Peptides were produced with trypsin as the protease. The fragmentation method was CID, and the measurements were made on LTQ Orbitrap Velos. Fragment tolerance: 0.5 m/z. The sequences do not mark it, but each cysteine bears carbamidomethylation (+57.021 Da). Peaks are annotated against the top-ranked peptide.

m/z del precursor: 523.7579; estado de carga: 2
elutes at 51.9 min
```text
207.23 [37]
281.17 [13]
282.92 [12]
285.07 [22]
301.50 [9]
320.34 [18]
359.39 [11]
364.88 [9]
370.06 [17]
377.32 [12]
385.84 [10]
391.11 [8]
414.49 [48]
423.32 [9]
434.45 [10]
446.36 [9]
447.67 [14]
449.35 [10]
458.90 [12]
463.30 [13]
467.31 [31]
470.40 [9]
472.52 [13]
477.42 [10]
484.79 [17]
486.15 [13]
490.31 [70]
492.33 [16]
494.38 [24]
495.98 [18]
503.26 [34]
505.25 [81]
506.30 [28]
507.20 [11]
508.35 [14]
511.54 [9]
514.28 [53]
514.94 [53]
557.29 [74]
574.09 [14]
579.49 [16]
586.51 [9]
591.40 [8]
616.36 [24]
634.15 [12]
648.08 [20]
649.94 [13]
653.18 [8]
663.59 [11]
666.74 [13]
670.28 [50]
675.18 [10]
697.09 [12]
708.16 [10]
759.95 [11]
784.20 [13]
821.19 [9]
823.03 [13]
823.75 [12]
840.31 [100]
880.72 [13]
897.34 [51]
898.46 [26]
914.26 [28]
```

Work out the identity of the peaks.
m/z 207.23: y2 +GM
m/z 320.34: y3 +I
m/z 377.32: y4 +G
m/z 490.31: y5 +I
m/z 557.29: b5
m/z 670.28: b6 +I
m/z 840.31: b8 +GI
m/z 897.34: b9 +G
m/z 653.18: b6-NH3
m/z 514.94: prec-H2O 2+
m/z 898.46: b9 13C

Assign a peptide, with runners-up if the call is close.
- QGWANIGIGM [99%]